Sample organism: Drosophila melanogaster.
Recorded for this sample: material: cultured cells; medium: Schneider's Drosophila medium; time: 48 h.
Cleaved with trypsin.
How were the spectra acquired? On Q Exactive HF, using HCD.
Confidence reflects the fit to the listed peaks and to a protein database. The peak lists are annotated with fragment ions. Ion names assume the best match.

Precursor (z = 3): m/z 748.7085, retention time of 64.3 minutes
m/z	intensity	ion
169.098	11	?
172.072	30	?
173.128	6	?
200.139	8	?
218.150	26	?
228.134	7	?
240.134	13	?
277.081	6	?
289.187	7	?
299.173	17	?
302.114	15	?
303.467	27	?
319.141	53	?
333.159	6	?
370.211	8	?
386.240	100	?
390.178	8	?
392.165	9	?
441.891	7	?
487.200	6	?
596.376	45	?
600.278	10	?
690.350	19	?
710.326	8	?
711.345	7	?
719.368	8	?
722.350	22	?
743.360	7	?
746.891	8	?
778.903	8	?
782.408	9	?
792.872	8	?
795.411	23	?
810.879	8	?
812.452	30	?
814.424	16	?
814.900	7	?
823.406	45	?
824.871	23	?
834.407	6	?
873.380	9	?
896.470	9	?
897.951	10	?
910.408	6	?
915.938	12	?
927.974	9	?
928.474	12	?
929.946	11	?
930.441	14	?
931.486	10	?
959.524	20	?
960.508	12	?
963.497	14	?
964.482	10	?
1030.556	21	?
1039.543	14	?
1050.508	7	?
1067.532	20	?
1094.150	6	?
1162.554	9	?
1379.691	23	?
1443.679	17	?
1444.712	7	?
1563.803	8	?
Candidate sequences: no peptide assigned